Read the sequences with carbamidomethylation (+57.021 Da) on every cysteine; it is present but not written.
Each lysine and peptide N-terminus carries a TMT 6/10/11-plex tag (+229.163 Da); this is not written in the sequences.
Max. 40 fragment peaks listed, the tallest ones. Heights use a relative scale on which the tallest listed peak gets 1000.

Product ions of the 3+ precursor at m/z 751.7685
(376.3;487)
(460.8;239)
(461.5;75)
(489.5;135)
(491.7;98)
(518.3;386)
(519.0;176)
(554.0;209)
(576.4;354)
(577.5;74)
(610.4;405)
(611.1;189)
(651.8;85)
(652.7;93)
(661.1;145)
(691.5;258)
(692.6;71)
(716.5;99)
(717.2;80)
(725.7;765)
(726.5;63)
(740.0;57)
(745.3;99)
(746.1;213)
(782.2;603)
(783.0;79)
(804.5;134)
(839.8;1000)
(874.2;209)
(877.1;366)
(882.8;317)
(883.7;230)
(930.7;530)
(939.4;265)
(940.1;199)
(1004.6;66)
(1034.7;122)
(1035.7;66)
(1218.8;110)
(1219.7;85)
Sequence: KAFDDAITELDSIK
Chance of being right: 99%
Modified residues: only the fixed ones | Formula: C93[13C]12H172N19[15N]3O31 | Calculated mass: 2252.2872 Da | Precursor error: -1.6 ppm | Explained intensity: 73% | Backbone bonds with an ion: 10 of 13 | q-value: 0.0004 | Precursor neutral mass: 2252.284 Da
Ion assignments:
ion	m/z
y1	376.3
y2	489.5
y3	576.4
y4	691.5
y5	804.5
y7	1034.7
y9	1218.8
b4^2	460.8
b5	1035.7
b6^2	554.0
b8^2	661.1
b9^2	725.7
b10^2	782.2
b11^2	839.8
b12^2	882.8
b13^2	939.4
b12-H2O^2	874.2
b13-H2O^2	930.7
b7^2 or y9^2	610.4
precursor-H2O^3	746.1
y3 M+1	577.5
y4 M+1	692.6

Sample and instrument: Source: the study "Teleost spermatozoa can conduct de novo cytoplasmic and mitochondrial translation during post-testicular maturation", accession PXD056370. In terms of species, the sample is from Sparus aurata. Digestion of the proteins employed trypsin. The fragmentation method was CID. Fragment masses are of low resolution, good to about 0.5 m/z.